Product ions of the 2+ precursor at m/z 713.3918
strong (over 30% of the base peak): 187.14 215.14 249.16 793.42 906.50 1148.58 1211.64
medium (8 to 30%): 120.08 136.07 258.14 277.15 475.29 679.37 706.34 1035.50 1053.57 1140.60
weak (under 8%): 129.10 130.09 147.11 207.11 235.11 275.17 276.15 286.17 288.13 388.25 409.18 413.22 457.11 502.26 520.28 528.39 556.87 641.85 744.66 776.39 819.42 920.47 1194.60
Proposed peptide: TLASFLNGFSLQK (confidence 99%)
Mods: none; Formula: C66H104N16O19; Calculated monoisotopic mass: 1424.7664 Da; Precursor error: +1.9 ppm; Intensity explained: 67%; Bonds covered: 10 of 12; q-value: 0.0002; Observed mass: 1424.769 Da; Stretches of unproven order: T1-L2, G8-F9
Fragment matches: {"immonium F": 120.08, "y1-H2O": 129.10, "y1-NH3": 130.09, "y1": 147.11, "a2": 187.14, "int. SF-CO": 207.11, "b2": 215.14, "int. SF": 235.11, "y2-NH3": 258.14, "y2": 275.17, "b3": 286.17, "y3": 388.25, "y4": 475.29, "b5-H2O": 502.26, "b5": 520.28, "y6": 679.37, "y7-NH3": 776.39, "y7": 793.42, "y8": 906.50, "y9": 1053.57, "y10": 1140.60, "y11-NH3": 1194.60, "y11": 1211.64}

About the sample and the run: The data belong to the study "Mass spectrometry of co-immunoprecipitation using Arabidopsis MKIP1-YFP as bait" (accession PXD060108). The sample originates from Arabidopsis thaliana. The sample: strain: Col-0; extract: anti-YFP co-immunoprecipitate. For digestion, trypsin was used. Note that the instrument was Q Exactive. Fragment m/z values are singly charged equivalents where a charge could be assigned, and as recorded otherwise.